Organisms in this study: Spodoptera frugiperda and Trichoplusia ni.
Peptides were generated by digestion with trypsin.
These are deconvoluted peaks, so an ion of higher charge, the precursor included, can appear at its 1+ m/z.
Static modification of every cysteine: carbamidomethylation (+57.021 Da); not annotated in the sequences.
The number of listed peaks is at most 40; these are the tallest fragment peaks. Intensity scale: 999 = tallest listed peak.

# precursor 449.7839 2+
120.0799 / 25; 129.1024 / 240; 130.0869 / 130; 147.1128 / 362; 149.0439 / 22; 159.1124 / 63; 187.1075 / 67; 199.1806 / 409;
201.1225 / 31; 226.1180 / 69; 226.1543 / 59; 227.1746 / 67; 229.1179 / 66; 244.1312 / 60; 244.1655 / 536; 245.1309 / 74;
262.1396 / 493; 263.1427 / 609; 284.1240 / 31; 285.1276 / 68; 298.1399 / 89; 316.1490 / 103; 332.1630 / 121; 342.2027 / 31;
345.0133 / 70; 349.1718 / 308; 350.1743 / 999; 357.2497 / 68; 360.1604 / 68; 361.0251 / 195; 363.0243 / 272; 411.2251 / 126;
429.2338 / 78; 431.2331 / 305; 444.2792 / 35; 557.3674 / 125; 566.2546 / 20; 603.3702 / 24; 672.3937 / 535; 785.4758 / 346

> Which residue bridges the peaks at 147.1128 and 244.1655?
The separation is 97.0527, consistent with proline (P) at residue mass 97.0528.

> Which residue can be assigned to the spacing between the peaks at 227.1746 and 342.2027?
The gap equals 115.0281 and corresponds to aspartate (D), which has a residue mass of 115.0269.

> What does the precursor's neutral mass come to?
In daltons, 897.553, from (m/z − 1.00728) × 2.

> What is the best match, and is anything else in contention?
ILDISLPK
How sure: very high, 99%
Alternative assignments: none found

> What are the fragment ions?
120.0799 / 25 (?); 129.1024 / 240 (y1-18); 130.0869 / 130 (y1-17); 147.1128 / 362 (y1); 149.0439 / 22 (?); 159.1124 / 63 (?); 187.1075 / 67 (?); 199.1806 / 409 (a2);
201.1225 / 31 (?); 226.1180 / 69 (?); 226.1543 / 59 (y2-18); 227.1746 / 67 (b2); 229.1179 / 66 (?); 244.1312 / 60 (?); 244.1655 / 536 (y2); 245.1309 / 74 (?);
262.1396 / 493 (?); 263.1427 / 609 (?); 284.1240 / 31 (?); 285.1276 / 68 (?); 298.1399 / 89 (DIS-18 internal); 316.1490 / 103 (DIS internal); 332.1630 / 121 (?); 342.2027 / 31 (b3);
345.0133 / 70 (?); 349.1718 / 308 (?); 350.1743 / 999 (?); 357.2497 / 68 (y3); 360.1604 / 68 (?); 361.0251 / 195 (?); 363.0243 / 272 (?); 411.2251 / 126 (?);
429.2338 / 78 (LDIS internal); 431.2331 / 305 (?); 444.2792 / 35 (y4); 557.3674 / 125 (y5); 566.2546 / 20 (?); 603.3702 / 24 (?); 672.3937 / 535 (y6); 785.4758 / 346 (y7)

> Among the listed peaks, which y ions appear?
y1, y2, y3, y4, y5, y6 and y7.

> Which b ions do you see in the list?
b2 and b3.